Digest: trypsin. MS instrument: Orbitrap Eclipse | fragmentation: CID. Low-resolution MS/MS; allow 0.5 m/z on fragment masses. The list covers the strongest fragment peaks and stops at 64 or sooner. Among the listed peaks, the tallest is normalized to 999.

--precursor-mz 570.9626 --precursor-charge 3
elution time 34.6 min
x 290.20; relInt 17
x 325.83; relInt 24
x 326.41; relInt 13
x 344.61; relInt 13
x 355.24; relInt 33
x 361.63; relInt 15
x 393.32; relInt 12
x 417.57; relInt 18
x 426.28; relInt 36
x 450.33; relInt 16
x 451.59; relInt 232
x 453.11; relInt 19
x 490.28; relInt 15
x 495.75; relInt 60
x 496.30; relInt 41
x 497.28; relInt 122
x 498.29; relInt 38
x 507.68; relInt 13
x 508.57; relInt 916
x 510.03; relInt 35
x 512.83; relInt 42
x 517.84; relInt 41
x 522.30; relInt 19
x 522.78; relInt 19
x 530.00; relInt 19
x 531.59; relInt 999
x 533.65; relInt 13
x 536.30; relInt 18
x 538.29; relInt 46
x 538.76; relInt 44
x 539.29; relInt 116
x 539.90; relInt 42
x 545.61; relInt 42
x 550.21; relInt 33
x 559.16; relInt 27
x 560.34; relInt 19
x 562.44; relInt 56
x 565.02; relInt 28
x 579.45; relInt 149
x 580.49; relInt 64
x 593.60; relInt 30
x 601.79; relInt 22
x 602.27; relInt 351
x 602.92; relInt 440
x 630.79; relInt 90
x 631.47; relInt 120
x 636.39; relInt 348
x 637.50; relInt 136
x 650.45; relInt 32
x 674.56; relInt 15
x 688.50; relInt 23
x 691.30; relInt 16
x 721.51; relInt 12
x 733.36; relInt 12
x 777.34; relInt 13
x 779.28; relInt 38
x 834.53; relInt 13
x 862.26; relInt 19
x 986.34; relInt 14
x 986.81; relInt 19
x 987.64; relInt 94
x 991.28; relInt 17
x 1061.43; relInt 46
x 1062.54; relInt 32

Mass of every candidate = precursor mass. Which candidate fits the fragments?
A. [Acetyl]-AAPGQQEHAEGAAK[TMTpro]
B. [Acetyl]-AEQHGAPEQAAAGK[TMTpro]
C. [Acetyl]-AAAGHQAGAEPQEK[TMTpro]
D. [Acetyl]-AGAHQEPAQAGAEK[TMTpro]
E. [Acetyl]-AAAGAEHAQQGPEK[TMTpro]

Answer: B ([Acetyl]-AEQHGAPEQAAAGK[TMTpro]). The number of matched b and y ions is 11 for A, 19 for B, 9 for C, 12 for D and 14 for E.

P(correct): 99%
Ion assignments:
325.83: y4^2
451.59: y1
508.57: y2
531.59: b10^2
538.76: y8^2
562.44: y3-NH3
579.45: y3
580.49: y3 13C
602.27: b12^2 or y10^2
630.79: b13^2
636.39: b6
637.50: b6 13C
650.45: y4
1061.43: b10
1062.54: b10 13C